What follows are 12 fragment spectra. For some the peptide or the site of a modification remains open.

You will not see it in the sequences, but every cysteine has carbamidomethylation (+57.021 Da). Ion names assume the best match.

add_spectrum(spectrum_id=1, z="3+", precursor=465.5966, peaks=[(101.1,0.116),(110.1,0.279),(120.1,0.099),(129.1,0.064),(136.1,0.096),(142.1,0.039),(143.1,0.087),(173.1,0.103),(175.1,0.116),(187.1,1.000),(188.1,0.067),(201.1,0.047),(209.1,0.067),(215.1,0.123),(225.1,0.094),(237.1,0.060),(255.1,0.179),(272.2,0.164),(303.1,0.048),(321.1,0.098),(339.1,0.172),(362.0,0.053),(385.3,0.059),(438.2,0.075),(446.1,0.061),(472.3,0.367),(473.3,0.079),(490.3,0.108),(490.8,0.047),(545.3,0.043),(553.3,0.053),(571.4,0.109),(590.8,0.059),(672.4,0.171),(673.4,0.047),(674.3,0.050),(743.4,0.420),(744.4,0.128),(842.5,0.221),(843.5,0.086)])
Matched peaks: nothing assigned
Best hit: unidentified

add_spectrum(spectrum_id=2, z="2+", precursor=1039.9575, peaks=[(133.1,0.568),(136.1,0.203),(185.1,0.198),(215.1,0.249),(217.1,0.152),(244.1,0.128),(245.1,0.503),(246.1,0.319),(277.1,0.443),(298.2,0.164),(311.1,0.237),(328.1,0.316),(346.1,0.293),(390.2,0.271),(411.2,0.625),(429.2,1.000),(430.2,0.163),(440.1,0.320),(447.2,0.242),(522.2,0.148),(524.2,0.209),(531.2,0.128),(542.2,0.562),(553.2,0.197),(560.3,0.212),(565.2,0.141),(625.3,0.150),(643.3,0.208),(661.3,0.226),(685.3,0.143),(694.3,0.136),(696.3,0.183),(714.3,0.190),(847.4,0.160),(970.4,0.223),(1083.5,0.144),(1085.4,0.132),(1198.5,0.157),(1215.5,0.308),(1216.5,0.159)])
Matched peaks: 328.1 [y2], 429.2 [y3], 542.2 [y4], 440.1 [b4], 411.2 [y3-H2O], 524.2 [y4-H2O], 531.2 [y5-H3PO4], 970.4 [b8-H3PO4], 1083.5 [b9-H3PO4], 311.1 [a3 or y2-NH3], 430.2 [y3 13C]
Best hit: GS(ph)NTQY(ph)KELIRSLTT(ph)K
Confidence: 20%
Close rivals: GS(ph)NTQYKELIRSLT(ph)T(ph)K (prob. 15%); GSNT(ph)QY(ph)KELIRSLTT(ph)K (prob. 15%); GSNT(ph)QYKELIRSLT(ph)T(ph)K (prob. 10%)
Localization is not certain.

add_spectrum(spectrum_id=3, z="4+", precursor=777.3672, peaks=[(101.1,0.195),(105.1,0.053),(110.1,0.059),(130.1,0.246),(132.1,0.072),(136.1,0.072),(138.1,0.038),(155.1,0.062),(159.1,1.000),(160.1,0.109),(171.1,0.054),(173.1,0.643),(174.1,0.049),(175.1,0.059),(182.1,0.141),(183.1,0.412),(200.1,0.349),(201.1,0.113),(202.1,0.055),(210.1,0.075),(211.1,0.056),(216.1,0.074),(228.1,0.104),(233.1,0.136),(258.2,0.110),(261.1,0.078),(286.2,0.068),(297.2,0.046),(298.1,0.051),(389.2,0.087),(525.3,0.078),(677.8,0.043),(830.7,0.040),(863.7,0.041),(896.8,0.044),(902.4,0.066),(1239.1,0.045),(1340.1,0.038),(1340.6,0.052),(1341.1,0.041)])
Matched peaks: nothing assigned
Best hit: none found

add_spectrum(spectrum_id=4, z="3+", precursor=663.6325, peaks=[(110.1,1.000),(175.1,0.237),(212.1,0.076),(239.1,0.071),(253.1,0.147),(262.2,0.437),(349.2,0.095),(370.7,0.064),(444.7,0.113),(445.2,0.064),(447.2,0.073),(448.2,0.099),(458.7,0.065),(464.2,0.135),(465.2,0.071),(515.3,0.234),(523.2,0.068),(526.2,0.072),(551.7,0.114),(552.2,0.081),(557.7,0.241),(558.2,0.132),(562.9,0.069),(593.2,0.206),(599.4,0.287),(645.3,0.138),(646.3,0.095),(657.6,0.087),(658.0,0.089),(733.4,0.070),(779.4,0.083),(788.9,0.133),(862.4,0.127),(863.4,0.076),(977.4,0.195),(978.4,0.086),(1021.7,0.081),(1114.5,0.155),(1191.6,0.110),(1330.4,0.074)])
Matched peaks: nothing assigned
Best hit: not identified

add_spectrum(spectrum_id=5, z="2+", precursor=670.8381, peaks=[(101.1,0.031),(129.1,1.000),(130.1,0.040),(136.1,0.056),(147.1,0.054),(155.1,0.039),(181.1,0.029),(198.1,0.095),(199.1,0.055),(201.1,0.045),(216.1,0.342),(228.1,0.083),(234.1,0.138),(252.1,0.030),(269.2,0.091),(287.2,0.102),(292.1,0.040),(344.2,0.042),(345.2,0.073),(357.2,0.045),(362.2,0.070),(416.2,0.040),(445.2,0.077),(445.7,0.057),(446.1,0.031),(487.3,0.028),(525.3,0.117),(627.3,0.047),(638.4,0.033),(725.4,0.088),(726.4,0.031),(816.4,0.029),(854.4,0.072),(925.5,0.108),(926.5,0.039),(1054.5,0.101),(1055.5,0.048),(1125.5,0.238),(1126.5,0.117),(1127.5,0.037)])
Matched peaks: nothing assigned
Best hit: no reliable match

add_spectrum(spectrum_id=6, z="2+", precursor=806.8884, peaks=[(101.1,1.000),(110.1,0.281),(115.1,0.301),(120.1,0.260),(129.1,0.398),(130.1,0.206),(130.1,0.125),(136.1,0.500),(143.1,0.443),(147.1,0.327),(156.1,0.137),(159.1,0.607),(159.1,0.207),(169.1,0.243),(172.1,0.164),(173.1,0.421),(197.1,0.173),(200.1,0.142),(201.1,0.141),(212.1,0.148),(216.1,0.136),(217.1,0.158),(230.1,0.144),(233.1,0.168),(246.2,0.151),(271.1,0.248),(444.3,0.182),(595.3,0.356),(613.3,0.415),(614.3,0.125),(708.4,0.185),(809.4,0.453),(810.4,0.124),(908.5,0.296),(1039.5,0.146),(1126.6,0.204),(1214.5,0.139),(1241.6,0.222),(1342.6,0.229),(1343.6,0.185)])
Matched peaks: nothing assigned
Best hit: no peptide assigned

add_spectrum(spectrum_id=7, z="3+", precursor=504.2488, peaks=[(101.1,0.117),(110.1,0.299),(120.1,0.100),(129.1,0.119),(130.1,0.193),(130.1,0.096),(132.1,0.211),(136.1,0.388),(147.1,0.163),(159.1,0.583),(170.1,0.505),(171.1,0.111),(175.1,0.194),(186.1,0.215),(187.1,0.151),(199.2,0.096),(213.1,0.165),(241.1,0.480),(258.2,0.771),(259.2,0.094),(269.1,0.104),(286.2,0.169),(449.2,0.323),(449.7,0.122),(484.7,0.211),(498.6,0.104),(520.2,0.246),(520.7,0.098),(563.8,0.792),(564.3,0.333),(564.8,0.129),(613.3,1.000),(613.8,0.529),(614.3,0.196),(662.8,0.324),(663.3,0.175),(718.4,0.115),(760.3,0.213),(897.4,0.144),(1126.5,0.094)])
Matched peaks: nothing assigned
Best hit: no reliable match

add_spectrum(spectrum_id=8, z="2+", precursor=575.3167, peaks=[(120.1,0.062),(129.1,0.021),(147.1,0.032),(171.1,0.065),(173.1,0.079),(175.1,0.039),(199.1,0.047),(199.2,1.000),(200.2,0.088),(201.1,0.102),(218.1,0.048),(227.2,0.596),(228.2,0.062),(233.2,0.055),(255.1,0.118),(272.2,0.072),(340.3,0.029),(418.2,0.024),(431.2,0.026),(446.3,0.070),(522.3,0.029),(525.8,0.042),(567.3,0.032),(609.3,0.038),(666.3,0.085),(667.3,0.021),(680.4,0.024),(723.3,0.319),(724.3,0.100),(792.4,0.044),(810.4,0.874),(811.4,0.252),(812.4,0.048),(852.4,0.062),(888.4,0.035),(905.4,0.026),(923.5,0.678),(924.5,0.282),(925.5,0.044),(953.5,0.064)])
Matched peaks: nothing assigned
Best hit: unassigned

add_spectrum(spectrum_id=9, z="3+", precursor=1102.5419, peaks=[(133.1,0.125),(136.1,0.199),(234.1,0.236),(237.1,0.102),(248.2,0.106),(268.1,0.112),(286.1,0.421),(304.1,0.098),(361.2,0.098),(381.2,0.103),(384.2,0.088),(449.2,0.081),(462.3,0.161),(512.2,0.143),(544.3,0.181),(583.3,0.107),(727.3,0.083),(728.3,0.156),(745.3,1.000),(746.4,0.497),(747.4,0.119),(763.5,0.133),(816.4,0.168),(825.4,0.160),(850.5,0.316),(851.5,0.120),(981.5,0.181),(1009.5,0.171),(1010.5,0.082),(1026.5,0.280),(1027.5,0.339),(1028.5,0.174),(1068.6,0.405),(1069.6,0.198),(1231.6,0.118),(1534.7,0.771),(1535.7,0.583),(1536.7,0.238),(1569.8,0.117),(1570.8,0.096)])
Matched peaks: nothing assigned
Best hit: no confident match

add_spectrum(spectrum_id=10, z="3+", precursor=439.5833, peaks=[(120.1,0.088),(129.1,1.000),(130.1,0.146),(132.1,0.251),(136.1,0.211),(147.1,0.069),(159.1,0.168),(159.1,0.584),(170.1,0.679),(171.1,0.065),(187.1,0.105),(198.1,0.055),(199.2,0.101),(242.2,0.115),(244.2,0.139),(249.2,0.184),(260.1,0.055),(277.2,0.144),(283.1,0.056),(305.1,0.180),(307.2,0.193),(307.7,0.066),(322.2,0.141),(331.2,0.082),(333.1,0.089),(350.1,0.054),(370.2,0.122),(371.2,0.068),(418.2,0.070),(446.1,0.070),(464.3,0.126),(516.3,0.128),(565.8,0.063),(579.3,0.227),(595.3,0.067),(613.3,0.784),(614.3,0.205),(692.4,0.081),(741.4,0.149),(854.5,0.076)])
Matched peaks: 147.1 [y1], 260.1 [y2], 331.2 [y3], 613.3 [y5], 307.2 [y5^2], 741.4 [y6], 854.5 [y7], 350.1 [b3], 129.1 [y1-H2O], 595.3 [y5-H2O], 322.2 [a3 or y6-H3PO4^2], 136.1 [immonium Y], 614.3 [y5 13C]
Best hit: SYVILKTT(ph)ALK
Confidence: 60%
Close rivals: SYVILKT(ph)TALK (prob. 40%)
Localization is not certain.

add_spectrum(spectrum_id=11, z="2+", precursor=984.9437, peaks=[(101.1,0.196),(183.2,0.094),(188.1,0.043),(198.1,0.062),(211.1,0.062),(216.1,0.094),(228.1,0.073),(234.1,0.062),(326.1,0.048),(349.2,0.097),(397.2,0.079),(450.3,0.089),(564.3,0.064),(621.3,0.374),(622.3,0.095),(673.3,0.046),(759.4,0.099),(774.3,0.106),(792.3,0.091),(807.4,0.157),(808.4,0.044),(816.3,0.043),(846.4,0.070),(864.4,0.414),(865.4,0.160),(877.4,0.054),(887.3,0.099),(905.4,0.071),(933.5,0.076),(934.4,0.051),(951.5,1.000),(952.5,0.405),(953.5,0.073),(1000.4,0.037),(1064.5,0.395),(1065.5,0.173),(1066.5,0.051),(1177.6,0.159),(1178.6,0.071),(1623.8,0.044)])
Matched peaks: nothing assigned
Best hit: not identified

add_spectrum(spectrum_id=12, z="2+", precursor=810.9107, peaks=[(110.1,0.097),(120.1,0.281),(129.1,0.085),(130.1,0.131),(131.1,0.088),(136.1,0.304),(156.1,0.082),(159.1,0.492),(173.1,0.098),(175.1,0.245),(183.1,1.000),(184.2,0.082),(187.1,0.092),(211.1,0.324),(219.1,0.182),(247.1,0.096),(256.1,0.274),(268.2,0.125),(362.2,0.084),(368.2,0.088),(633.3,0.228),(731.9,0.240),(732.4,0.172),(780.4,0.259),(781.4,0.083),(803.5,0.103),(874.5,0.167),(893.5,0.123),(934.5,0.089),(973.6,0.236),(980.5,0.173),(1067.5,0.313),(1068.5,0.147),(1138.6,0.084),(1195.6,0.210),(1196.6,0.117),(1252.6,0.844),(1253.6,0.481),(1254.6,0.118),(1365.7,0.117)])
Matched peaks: nothing assigned
Best hit: no confident match

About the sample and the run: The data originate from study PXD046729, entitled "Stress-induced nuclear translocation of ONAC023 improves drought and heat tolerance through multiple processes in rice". The sample was obtained from Oryza sativa. Seedlings crosslinked with EGS and formaldehyde, proteins extracted and immunoprecipitated with anti-FLAG magnetic beads, eluted, briefly run on SDS-PAGE, in-gel trypsin digestion; LC-MS/MS on Orbitrap Velos Pro. Conditions of this sample: strain: Zhonghua 11 (japonica); material: seedlings; extract: anti-FLAG immunoprecipitation, in-gel trypsin digest. Instrument of acquisition: LTQ Orbitrap Velos. Fragments were measured at unit resolution, so match them within 0.5 m/z.